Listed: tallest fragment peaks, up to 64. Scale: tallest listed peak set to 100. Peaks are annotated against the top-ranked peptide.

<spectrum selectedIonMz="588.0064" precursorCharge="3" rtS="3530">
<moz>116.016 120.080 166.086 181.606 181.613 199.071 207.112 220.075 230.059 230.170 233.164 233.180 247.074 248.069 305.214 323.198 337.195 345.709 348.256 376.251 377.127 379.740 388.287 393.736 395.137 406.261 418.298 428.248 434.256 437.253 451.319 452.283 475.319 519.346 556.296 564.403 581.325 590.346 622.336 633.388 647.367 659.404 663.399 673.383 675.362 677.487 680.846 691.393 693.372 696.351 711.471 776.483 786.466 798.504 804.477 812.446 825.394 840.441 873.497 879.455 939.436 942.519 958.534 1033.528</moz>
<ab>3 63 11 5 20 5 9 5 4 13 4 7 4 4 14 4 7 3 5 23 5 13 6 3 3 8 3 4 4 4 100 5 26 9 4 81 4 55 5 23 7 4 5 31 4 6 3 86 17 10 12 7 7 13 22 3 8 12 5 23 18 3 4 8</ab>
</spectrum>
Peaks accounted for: 451.319: y1 +K(tmtpro), 564.403: y2 +L, 711.471: y3 +F, 798.504: y4 +S, 958.534: y5 +C(cam), 376.251: b1 +(tmtpro)-A, 475.319: b2 +V, 590.346: b3 +D, 691.393: b4 +T, 804.477: b5 +I, 673.383: b4-18, 786.466: b5-18, 1033.528: b7-18, 348.256: a1, 663.399: a4, 776.483: a5, 220.075: internal C(cam)S-28, 230.059: internal C(cam)S-18, 248.069: internal C(cam)S, 377.127: internal C(cam)SF-18, 395.137: internal C(cam)SF, 120.080: immonium F, 305.214: tag ion
Rank 1: (tmtpro)-AVDTIC(cam)SFLK(tmtpro)
Confidence: 99%
Not ruled out: nothing close
PTMs: a TMTpro tag on the N-terminus, carbamidomethylation on C6 and a TMTpro tag on K10; Chemical formula: C67[13C]14H134N14[15N]4O22S; Theoretical neutral mass: 1760.9992 Da; Precursor error: -1.0 ppm; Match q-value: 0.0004; Source protein: 2'-5'-oligoadenylate synthase 3 (OAS3, Q9Y6K5); Residues: 776-785; Organism: Homo sapiens; Observed mass: 1760.997 Da

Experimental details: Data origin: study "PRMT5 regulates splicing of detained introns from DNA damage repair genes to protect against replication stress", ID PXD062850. organism=Homo sapiens. Sample details: material: Merkel cell carcinoma cells. The enzyme used for digestion was trypsin. Peptides were fragmented with HCD and the spectra were recorded on Orbitrap Eclipse.